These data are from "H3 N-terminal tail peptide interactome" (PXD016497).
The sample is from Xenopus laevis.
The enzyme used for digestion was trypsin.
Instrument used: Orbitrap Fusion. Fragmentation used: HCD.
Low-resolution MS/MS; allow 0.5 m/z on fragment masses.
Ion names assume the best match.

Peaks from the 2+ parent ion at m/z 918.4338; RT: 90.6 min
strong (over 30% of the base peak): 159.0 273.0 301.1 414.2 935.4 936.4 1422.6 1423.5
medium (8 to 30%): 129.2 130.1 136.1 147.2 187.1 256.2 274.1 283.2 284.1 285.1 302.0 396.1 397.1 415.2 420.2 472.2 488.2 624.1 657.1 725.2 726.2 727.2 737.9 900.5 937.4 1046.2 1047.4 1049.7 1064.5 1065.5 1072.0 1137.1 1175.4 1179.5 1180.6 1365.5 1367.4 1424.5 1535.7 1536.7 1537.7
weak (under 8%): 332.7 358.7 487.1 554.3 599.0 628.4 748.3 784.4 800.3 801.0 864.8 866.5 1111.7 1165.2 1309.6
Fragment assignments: 147.2 y1 +K; 420.2 y3 +SW; 624.1 y5 +GF; 725.2 y6 +T; 935.4 y8 +PL; 1064.5 y9 +E; 1179.5 y10 +D; 1365.5 y12 +GE; 1422.6 y13 +G; 1535.7 y14 +L; 301.1 b2 +NW; 414.2 b3 +L; 657.1 b6 +GGE; 130.1 y1-NH3; 284.1 b2-NH3; 396.1 b3-H2O; 273.0 a2; 159.0 immonium W; 936.4 y8 iso1; 1423.5 y13 iso1; 1536.7 y14 iso1
Peptide matches:
1. NWLGGEDEPLTGFSWK - 99%
Modifications: none; Precursor error: +0.2 ppm; Bonds covered: 10 of 15; Protein's organism: Xenopus laevis; Order not fixed by the main ion series: N1-W2, G5-E6, P9-L10, G12-F13, S14-W15